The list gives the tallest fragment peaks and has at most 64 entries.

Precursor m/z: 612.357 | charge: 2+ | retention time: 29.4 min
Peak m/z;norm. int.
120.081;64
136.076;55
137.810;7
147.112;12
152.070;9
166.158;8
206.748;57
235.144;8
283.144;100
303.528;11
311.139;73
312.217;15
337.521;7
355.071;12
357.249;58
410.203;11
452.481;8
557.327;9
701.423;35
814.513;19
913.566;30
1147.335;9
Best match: FYVISKEPLK
How sure: confident, 99%
Order taken from the database: F1-Y2, S5-E7, P8-L9
Fragment matches: 147.112 (y1 +K), 357.249 (y3 +PL), 701.423 (y6 +SKE), 814.513 (y7 +I), 913.566 (y8 +V), 311.139 (b2 +FY), 410.203 (b3 +V), 283.144 (a2), 120.081 (immonium F), 136.076 (immonium Y)

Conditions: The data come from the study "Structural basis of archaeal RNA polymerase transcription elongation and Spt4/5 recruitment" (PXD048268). Material from Pyrococcus furiosus was analysed. The sample: strain: HisOnly; material: His-tag affinity eluate from cell lysate; genotype: plasmid expressing 6xHis-tag only; treatment: pulldown bait: His-tag only (control); time: 12 hours growth; medium: half-strength SME with yeast extract, peptone, pyruvate; setting: 95 °C, anaerobic. Digestion enzyme: trypsin. Run on Q Exactive HF.